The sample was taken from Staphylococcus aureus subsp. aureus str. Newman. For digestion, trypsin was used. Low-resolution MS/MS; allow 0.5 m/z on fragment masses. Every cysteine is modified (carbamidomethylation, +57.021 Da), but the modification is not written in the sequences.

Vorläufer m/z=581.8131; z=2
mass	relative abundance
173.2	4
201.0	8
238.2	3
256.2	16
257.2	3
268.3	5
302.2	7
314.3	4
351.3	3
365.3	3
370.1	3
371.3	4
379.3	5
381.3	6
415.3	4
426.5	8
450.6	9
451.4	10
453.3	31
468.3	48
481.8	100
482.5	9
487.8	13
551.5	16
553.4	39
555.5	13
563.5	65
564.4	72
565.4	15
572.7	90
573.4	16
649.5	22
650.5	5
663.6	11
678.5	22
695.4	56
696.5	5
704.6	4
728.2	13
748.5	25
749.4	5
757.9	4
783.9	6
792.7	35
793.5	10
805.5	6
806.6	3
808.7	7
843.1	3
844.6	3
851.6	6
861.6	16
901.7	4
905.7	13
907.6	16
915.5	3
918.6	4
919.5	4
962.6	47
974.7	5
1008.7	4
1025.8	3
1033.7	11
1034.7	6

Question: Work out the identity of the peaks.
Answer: 173.2 is a_2; 201.0 is b_2; 238.2 is y_2-H2O; 256.2 is y_2; 371.3 is y_3; 453.3 is y_8(2+); 468.3 is y_4 or b_5; 481.8 is y_9(2+); 572.7 is parent-H2O(2+); 678.5 is y_6-NH3 or b_7-NH3; 695.4 is y_6; 696.5 is y_6 isotope; 905.7 is y_8; 907.6 is b_9; 962.6 is y_9

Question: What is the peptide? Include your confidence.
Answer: AEGPILNPDTK(+8) (prob. 0.99)